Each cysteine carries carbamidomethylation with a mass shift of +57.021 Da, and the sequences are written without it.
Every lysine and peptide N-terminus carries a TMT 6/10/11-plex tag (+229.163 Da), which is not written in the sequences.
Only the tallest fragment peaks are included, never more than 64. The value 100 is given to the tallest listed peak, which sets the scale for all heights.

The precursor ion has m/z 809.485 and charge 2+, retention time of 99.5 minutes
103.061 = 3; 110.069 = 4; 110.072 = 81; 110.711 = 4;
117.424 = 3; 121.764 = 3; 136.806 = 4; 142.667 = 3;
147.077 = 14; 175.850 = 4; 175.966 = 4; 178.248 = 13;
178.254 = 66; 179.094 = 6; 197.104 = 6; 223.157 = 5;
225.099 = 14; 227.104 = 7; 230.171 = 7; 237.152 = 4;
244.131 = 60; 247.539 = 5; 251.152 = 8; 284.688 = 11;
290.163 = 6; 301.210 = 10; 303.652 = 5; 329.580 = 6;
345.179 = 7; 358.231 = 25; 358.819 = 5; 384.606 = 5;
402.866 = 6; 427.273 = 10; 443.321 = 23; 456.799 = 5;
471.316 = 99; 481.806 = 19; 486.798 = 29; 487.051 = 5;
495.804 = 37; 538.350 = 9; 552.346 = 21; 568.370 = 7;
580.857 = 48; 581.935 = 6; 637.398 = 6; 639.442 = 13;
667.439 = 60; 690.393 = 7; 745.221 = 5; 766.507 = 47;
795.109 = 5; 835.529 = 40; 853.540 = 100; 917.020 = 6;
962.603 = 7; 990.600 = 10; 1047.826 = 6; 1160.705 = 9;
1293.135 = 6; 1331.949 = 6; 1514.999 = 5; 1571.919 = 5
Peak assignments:
110.072,H immonium
147.077,y1
197.104,internal-SH-CO
223.157,internal-HL-CO
225.099,internal-SH
227.104,y2-NH3
230.171,cleaved tag
244.131,y2
251.152,internal-HL
301.210,b1
345.179,y3
358.231,b2
443.321,a3
471.316,b3
486.798,b8-H2O++
495.804,b8++
552.346,b9++
568.370,b4
580.857,b10++
637.398,b11++
639.442,a5
667.439,b5
766.507,b6
835.529,b7-H2O
853.540,b7
962.603,a8
990.600,b8
1160.705,b10
Sequence: AGIPVVSHLGLTPQ
Reliability: confident
Modifications: only the fixed ones
Formula: C71[13C]4H125N18[15N]O20
Intensity explained: 74%
From protein: 3-methyl-2-oxobutanoate hydroxymethyltransferase (panB, B8G1S3)
Species: Desulfitobacterium hafniense
Peptide ends: one end was not made by the enzyme

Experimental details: Source organism: Desulfitobacterium hafniense DCB-2. Conditions of this sample: strain: DCB-2; material: cells; extract: OFF-Gel peptide fraction; fraction: 09. The enzyme used for digestion was trypsin. Fragmentation by HCD; spectra measured on Orbitrap Fusion Lumos.